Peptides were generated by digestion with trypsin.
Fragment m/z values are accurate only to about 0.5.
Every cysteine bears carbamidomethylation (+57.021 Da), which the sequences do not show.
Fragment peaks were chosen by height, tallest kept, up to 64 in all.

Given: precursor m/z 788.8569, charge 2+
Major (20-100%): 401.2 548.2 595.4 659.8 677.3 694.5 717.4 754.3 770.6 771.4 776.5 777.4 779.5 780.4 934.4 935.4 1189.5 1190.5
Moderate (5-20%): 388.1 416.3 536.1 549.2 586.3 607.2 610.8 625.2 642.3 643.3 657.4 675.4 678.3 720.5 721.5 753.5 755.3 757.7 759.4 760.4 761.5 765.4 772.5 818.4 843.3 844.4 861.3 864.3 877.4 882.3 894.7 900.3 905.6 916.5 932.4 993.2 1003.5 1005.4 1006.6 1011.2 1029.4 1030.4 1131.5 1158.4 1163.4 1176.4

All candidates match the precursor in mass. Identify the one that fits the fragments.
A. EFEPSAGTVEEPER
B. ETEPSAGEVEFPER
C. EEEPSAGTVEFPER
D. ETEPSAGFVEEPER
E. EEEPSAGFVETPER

C, EEEPSAGTVEFPER. Count the b and y ions that match: 4 for A, 8 for B, 15 for C, 3 for D and 10 for E.

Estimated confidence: secure, 99%
Annotation: 401.2: y3 | 548.2: y4 | 677.3: y5 | 776.5: y6 | 877.4: y7 | 934.4: y8 | 1005.4: y9 | 1189.5: y11 | 595.4: y11++ | 659.8: y12++ | 388.1: b3 | 900.3: b9 | 1029.4: b10 | 1176.4: b11 | 625.2: b6-H2O | 882.3: b9-H2O | 1158.4: b11-H2O | 549.2: y4 M+1 | 678.3: y5 M+1 | 777.4: y6 M+1 | 935.4: y8 M+1 | 1190.5: y11 M+1